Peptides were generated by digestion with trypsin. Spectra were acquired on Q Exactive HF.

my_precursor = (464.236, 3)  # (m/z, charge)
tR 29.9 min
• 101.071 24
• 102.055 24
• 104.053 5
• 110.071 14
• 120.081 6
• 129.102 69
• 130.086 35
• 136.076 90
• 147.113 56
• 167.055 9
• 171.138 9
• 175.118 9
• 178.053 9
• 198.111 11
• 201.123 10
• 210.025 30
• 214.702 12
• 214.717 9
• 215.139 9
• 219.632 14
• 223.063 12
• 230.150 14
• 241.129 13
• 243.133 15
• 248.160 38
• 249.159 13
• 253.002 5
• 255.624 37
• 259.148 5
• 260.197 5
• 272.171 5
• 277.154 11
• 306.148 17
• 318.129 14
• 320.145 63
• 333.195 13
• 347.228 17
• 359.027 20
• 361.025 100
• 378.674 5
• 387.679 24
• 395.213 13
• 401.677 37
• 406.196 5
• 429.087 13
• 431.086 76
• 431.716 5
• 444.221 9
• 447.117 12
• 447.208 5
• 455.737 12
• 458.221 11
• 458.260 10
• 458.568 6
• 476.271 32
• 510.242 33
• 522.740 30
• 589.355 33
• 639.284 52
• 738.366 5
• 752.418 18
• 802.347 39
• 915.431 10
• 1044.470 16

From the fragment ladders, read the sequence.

Precursor at m/z 464.236 and 3+, hence neutral mass 1389.686 Da.

y ladder from the C-terminus, baseline water + proton = 19.018:
y1 147.113: +128.095 = K
y2 248.160: +101.047 = T
y3 347.228: +99.068 = V
y4 476.271: +129.043 = E
y5 589.355: +113.084 = L/I
y6 752.418: +163.063 = Y
Remainder from the last y ion to MH+: 638.28 = a gap, left open

The b ions, taken from the N-terminus, build up from a proton (1.007):
b? 395.213: +394.206 = a gap, left open
b? 510.242: +115.029 = D
b? 639.284: +129.042 = E
b? 802.347: +163.063 = Y
b? 915.431: +113.084 = L/I
b? 1044.470: +129.039 = E
From: last b ion; to: whole peptide (MH+ - H2O); difference: 328.21 = a gap, left open

Putting the steps together: <gap 394.206>DEYLEVTK. This is not a full sequence. Read L as L or I.

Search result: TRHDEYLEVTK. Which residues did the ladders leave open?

394.206 = TRH (calculated 394.208)
The whole peptide comes to 1389.689 Da, against 1389.686 measured.

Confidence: 99%
Peak assignments: 102.06 E immonium; 110.07 H immonium; 129.10 y1-H2O; 130.09 y1-NH3; 136.08 Y immonium; 147.11 y1; 198.11 b3++; 201.12 internal-VT; 215.14 internal-LE-CO; 230.15 y2-H2O; 241.13 b2-NH3; 243.13 internal-LE; 248.16 y2; 249.16 internal-YL-CO; 255.62 b4++; 277.15 internal-YL; 320.15 b5++; 347.23 y3; 395.21 b3; 401.68 b6++; 406.20 internal-EYL; 458.22 b7++; 458.26 y4-H2O; 476.27 y4; 510.24 b4; 522.74 b8++; 589.36 y5; 639.28 b5; 752.42 y6; 802.35 b6; 915.43 b7; 1044.47 b8